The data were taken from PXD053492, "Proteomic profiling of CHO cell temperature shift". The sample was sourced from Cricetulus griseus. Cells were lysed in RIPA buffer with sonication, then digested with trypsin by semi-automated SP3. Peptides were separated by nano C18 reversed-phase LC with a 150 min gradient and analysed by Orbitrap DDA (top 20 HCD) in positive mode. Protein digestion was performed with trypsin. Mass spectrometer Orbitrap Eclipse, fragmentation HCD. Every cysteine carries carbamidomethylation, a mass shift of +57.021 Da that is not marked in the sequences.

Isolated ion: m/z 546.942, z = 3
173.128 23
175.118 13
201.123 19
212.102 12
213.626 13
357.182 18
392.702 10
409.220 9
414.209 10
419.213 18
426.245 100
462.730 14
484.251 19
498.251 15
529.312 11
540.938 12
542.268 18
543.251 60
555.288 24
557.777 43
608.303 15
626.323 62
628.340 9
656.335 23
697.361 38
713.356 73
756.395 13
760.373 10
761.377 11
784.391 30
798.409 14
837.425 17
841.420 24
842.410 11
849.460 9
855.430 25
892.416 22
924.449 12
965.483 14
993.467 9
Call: RADAELGAGTAAEPGPR, confident
Modifications: none | Elemental formula: C67H111N23O25 | Theoretical neutral mass: 1637.8121 Da | Source protein: Exosome complex component RRP46 (Exosc5, A0A8C2MBR6) | Location: 6-22 | Neutral mass: 1637.804 Da | Residues whose order the peaks leave open: R1-A4, P14-P16
Peak labels: 175.12 y1 +R, 426.25 y4 +PGP, 213.63 y4++, 555.29 y5 +E, 626.32 y6 +A, 697.36 y7 +A, 798.41 y8 +T, 855.43 y9 +G, 414.21 b4, 543.25 b5 +E, 656.34 b6 +L, 713.36 b7 +G, 357.18 b7++, 784.39 b8 +A, 392.70 b8++, 841.42 b9 +G, 409.22 y4-NH3, 837.43 y9-H2O, 419.21 y9-H2O++, 965.48 y11-H2O, 924.45 b10-H2O, 462.73 b10-H2O++, 498.25 b11-H2O++, 628.34 a6, 756.40 a8, 540.94 p-H2O+++